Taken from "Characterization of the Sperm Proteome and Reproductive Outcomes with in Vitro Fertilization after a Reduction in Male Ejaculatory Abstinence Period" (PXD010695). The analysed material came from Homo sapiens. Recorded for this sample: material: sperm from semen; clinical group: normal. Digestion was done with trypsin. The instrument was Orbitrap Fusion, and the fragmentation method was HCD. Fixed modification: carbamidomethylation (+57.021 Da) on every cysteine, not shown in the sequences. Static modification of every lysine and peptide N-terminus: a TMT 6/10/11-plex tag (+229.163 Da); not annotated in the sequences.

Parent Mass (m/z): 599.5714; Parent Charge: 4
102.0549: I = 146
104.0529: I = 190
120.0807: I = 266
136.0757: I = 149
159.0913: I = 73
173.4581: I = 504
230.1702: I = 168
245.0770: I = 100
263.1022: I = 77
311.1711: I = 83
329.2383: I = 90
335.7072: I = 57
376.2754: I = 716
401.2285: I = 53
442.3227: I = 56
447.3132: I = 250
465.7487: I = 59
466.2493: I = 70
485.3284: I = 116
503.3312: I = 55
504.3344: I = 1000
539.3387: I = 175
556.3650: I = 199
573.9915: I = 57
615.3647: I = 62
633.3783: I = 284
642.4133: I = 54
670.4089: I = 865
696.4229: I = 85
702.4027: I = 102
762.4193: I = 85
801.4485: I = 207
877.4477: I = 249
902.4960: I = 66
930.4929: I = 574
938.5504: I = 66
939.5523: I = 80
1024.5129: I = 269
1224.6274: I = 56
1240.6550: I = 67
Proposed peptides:
1. VLNNMEIGASLFDEEGAK, high, 99%
Modifications: only the fixed ones; Chemical formula: C99[13C]8H173N23[15N]2O34S; Bond coverage: 14 of 17; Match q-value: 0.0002; Protein's organism: Homo sapiens; Precursor neutral mass: 2394.256 Da
Peak assignments:
- 376.2754: y1
- 447.3132: y2
- 504.3344: y3
- 633.3783: y4
- 762.4193: y5
- 877.4477: y6
- 1024.5129: y7
- 1224.6274: y9
- 329.2383: b1
- 442.3227: b2
- 556.3650: b3
- 670.4089: b4
- 801.4485: b5
- 930.4929: b6
- 615.3647: y4-H2O
- 539.3387: b3-NH3
- 1240.6550: b10-H2O
- 642.4133: a4
- 902.4960: a6
- 245.0770: int(DE)
- 263.1022: int(FD)
- 102.0549: imm(E)
- 104.0529: imm(M)
- 120.0807: imm(F)
- 230.1702: intact tag